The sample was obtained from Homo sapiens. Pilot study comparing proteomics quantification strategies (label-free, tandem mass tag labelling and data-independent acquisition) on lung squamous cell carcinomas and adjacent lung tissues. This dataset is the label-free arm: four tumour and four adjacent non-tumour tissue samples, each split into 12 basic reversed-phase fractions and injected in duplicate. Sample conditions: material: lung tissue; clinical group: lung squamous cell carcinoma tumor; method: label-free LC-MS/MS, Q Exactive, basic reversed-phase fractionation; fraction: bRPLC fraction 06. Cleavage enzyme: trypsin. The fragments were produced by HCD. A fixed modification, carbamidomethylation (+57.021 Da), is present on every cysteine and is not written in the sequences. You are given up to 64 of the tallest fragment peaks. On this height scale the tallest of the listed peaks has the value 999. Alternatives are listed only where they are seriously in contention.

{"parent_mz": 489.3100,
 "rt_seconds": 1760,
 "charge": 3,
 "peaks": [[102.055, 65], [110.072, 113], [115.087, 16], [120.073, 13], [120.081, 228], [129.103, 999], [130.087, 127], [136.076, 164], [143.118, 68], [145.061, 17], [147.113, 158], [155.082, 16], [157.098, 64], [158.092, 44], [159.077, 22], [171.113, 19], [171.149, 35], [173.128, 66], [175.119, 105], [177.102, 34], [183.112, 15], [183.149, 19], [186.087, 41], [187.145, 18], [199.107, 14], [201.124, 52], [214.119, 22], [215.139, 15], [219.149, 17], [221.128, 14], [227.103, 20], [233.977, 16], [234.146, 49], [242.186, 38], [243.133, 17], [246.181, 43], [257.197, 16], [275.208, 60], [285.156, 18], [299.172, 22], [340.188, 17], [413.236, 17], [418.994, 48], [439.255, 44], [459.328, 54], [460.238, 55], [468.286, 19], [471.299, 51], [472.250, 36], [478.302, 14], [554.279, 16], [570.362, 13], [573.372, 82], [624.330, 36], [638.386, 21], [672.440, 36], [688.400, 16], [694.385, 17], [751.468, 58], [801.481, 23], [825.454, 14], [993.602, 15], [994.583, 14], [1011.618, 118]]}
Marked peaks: 147.113 = y1 +K | 275.208 = y2 +K | 459.328 = y4 +AI | 573.372 = y5 +N | 672.440 = y6 +V | 801.481 = y7 +E | 1011.618 = y9 +PL | 570.362 = y10^2 +K | 157.098 = b1 +[Carbamyl]-L | 214.119 = b2 +G | 130.087 = y1-NH3 | 257.197 = y2-H2O | 993.602 = y9-H2O | 219.149 = b4-H2O^2 | 129.103 = a1 | 143.118 = int. GL-CO | 158.092 = int. NA-CO | 171.113 = int. GL | 186.087 = int. NA | 215.139 = int. LE-CO | 242.186 = int. LK | 243.133 = int. LE | 285.156 = int. VNA | 299.172 = int. NAI | 340.188 = int. PLE | 439.255 = int. PLEV | 102.055 = immonium E
Best hit: [Carbamyl]-LGLKPLEVNAIKK - 0.99
Mods: carbamylation on the N-terminus
Theoretical neutral mass: 1464.9028 Da
Precursor mass error: +3.7 ppm
Protein's organism: Homo sapiens
Order taken from the database: P5-L6, A10-I11